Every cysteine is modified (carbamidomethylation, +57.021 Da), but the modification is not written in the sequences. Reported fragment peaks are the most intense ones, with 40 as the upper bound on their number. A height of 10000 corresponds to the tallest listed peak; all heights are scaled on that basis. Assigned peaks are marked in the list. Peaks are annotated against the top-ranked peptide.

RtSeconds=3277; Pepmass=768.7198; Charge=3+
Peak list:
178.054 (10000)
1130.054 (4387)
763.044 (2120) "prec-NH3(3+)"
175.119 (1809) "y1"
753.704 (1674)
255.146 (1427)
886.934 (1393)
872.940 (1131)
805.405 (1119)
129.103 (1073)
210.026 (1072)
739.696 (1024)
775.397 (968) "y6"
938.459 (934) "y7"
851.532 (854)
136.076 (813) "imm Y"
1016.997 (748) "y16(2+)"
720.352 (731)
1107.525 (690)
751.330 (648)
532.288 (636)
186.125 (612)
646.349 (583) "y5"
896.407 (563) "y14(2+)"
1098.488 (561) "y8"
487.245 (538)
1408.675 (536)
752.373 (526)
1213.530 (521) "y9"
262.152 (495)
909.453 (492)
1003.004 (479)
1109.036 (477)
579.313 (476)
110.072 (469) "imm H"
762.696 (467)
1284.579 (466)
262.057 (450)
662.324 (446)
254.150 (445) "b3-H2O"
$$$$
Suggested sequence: LTGIKHELQAN(+0.98)CYEEVKDR (more likely than not); LTGIKHELQANCYEEVKDR with an M+1 precursor (less likely); LTGIKHELQ(+0.98)ANCYEEVKDR (less likely)
Protein: Cofilin-1 (CFL1, P23528); Protein's organism: Homo sapiens; Precursor neutral mass: 2303.138 Da

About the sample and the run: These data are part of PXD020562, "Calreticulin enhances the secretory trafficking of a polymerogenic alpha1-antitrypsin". Taxon: Homo sapiens. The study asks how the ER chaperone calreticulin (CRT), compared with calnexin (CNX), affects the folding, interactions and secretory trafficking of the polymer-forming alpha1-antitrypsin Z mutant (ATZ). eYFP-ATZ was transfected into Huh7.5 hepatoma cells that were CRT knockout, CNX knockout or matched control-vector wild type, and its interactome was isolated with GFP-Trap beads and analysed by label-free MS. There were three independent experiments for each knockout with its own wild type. The protease used was trypsin. Fragmentation used: HCD.